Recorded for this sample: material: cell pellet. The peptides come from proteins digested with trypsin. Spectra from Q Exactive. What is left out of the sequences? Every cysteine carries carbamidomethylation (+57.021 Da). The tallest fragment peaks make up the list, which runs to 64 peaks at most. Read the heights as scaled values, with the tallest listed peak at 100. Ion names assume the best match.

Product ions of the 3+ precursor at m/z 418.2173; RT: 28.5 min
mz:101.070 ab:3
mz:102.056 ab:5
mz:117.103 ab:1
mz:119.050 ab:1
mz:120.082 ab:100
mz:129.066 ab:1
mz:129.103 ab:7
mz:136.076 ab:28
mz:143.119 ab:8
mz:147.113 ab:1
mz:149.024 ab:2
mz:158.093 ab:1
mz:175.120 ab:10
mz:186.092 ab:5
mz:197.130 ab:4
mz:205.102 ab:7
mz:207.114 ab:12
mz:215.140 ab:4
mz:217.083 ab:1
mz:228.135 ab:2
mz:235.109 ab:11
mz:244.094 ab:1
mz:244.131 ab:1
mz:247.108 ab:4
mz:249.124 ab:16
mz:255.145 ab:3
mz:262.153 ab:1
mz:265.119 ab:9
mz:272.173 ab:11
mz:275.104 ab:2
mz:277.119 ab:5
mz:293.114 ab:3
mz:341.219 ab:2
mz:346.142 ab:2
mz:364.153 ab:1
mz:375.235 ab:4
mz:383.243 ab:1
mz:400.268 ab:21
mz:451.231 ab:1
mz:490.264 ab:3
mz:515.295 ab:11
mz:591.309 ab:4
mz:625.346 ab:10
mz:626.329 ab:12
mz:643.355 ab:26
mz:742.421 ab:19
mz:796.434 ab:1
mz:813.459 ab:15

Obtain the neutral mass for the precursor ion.
1251.630 Da, found by subtracting 1.00728 from the m/z and multiplying the difference by 3.

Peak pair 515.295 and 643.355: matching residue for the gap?
Gap of 128.060 observed, consistent with residue mass 128.059 for glutamine (Q).

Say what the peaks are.
101.070 [imm Q]; 102.056 [imm E]; 120.082 [imm F]; 136.076 [imm Y]; 158.093 [y1-NH3]; 175.120 [y1]; 207.114 [int(YA-CO)]; 228.135 [int(VQ)]; 235.109 [int(YA)]; 244.094 [int(QD)]; 244.131 [int(DK)]; 249.124 [a2]; 255.145 [y2-NH3]; 265.119 [int(EY-CO)]; 272.173 [y2]; 275.104 [int(EY-H2O)]; 277.119 [b2]; 293.114 [int(EY)]; 346.142 [int(EYA-H2O)]; 364.153 [int(EYA)]; 383.243 [y3-NH3]; 400.268 [y3]; 515.295 [y4]; 625.346 [y5-H2O]; 626.329 [y5-NH3]; 643.355 [y5]; 742.421 [y6]; 796.434 [y7-NH3]; 813.459 [y7]

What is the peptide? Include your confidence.
1. FEYAVQDKPR | near certain

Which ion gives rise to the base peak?
m/z 120.082 = imm F; the immonium ion of phenylalanine.